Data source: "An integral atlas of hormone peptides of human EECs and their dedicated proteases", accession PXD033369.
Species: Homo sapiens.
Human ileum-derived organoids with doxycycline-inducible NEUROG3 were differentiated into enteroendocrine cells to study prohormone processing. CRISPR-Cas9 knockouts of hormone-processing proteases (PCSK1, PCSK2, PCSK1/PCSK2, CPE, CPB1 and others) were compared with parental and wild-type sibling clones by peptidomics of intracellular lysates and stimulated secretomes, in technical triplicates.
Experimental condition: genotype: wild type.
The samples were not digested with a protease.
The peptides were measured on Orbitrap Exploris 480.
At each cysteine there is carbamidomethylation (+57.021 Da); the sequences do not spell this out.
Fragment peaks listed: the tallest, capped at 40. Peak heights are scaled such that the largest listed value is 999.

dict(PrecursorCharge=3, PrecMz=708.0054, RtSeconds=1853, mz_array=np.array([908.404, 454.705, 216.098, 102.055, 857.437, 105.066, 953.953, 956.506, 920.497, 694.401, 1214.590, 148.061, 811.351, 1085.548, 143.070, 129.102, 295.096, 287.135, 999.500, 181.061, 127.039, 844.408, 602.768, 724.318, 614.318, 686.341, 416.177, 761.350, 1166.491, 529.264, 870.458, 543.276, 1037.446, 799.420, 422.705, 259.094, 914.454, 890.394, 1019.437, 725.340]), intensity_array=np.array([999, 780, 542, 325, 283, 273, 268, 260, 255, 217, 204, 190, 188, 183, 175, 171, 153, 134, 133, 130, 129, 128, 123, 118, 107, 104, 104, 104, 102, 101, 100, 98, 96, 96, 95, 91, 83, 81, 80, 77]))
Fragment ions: 102.055 (immonium E); 148.061 (y1); 216.098 (b2); 259.094 (internal EE); 287.135 (b3); 295.096 (y2); 416.177 (b4); 422.705 (y8-CH4SO 2+); 454.705 (y8 2+); 529.264 (b5); 543.276 (b10 2+); 614.318 (internal PSSKDV); 724.318 (y6); 811.351 (y7); 844.408 (y8-CH4SO); 857.437 (b8); 890.394 (y8-H2O); 908.404 (y8); 914.454 (b17 2+); 953.953 (y17 2+); 956.506 (b9); 1019.437 (y9-H2O); 1037.446 (y9); 1085.548 (b10); 1166.491 (y10); 1214.590 (b11)
ID: SQAELKEAVEEPSSKDVM[Oxidation]E (firm)
Mods: oxidation on M18
Mass error: +7.5 ppm
Explained intensity: 74%
Backbone bonds with an ion: 12 of 18
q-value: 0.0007
From protein: Chromogranin-A (CHGA, P10645)
Species: Homo sapiens
Neutral mass: 2120.994 Da
Order taken from the database: S1-Q2, K6-A8, S14-V17